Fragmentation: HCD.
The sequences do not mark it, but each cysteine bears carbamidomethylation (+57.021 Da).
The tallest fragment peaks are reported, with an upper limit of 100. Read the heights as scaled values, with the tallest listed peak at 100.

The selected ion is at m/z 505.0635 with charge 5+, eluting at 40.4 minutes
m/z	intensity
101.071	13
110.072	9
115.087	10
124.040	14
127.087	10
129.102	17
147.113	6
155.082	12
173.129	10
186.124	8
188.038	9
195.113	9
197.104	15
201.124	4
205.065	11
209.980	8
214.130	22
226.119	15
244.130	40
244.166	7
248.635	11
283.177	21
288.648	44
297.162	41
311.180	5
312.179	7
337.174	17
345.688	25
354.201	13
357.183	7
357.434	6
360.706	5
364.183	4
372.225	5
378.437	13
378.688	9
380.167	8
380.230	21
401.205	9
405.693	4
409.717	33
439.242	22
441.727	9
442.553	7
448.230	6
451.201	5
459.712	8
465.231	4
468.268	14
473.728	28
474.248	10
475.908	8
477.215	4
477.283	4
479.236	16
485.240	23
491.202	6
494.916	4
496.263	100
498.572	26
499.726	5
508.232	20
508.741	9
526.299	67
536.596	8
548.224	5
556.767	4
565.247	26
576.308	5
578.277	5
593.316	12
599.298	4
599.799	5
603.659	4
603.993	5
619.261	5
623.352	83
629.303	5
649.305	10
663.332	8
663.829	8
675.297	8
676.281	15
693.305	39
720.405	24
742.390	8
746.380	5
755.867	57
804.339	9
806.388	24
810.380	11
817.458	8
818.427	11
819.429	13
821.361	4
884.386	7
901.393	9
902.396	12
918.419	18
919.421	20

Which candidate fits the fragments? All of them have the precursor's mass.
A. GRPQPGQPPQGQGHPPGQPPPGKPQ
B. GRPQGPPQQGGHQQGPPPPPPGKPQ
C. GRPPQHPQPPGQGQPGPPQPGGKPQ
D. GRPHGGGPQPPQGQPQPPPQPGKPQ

(B)

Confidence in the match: high, 99%
Explained peaks:
101.071,immonium Q
110.072,immonium H
127.087,internal-GP-28
155.082,internal-GP
186.124,internal-GK
195.113,internal-PP
197.104,b2-17
214.130,b2
226.119,y2-18
244.130,y2
248.635,b5(2+)
283.177,internal-PGK
288.648,b6-17(2+)
297.162,b6(2+)
311.180,b3
312.179,y6(2+)
337.174,b7-17(2+)
345.688,b7(2+)
360.706,y7(2+)
372.225,y3
380.167,internal-QGGH
380.230,internal-PPGK
401.205,b8-17(2+)
409.717,b8(2+)
439.242,b4
442.553,b13(3+)
465.231,b9-17(2+)
468.268,a5
477.283,internal-PPPGK
479.236,b5-17
485.240,b14(3+)
496.263,b5
526.299,y5
536.596,b16(3+)
593.316,b6
599.298,b12(2+)
599.799,b12(2+) M+1
623.352,y6
663.332,b13(2+)
663.829,b13(2+) M+1
720.405,y7
755.867,b15(2+)
817.458,y8
818.427,b8